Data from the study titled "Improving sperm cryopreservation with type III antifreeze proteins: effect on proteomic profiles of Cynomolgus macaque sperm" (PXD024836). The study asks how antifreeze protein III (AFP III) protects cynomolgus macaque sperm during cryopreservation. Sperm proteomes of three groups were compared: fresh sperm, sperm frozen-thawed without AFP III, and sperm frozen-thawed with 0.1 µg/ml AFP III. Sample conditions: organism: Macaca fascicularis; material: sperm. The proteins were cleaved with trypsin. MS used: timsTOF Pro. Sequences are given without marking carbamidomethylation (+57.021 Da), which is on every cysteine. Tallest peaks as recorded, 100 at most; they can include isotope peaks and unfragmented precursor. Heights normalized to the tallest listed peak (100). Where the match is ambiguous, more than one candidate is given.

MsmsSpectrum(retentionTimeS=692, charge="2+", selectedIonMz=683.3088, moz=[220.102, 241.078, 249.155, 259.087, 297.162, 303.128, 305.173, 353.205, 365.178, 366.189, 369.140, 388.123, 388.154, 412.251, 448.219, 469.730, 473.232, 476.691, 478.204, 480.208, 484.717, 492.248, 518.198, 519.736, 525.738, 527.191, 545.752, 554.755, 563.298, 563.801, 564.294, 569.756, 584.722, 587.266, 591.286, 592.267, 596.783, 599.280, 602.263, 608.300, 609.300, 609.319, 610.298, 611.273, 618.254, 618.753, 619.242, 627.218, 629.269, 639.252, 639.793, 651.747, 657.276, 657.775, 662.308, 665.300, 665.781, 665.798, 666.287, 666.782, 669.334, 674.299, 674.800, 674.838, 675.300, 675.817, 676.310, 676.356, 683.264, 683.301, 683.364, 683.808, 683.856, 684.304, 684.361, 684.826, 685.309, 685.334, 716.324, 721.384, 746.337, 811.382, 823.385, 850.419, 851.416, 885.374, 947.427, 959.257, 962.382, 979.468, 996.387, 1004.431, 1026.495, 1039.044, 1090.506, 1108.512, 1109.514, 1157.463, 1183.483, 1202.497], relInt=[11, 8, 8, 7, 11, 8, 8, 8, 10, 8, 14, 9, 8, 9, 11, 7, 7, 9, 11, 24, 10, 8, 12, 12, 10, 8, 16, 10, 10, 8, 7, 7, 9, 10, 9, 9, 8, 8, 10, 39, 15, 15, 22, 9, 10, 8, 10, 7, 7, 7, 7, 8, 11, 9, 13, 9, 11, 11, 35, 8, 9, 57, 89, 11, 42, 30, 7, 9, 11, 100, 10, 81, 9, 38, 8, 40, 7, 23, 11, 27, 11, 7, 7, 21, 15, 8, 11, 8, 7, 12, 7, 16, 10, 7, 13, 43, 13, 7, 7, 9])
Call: EQEEELKDMSK (very strong, 99%)
Formula: C55H92N14O24S | Calculated monoisotopic mass: 1364.6130 Da | Mass error: -7.3 ppm | Share of listed intensity explained: 46% | Bond coverage: 7 of 10 | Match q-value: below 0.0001 | Specificity: one end was not made by the enzyme | Stretches of unproven order: E1-Q2, M9-K11
Peaks accounted for: 365.178 = y3, 480.208 = y4, 608.300 = y5, 721.384 = y6, 850.419 = y7, 979.468 = y8, 1108.512 = y9, 554.755 = y9^2, 1090.506 = y9-H2O, 545.752 = y9-H2O^2, 241.078 = b2-NH3, 369.140 = b3-H2O, 627.218 = b5-H2O, 674.299 = prec-H2O^2, 674.800 = prec-NH3^2, 683.301 = prec^2, 609.300 = y5 M+1, 675.300 = prec-NH3^2 M+1, 683.808 = prec^2 M+1, 684.304 = prec^2 M+2, 851.416 = y7 M+1, 1109.514 = y9 M+1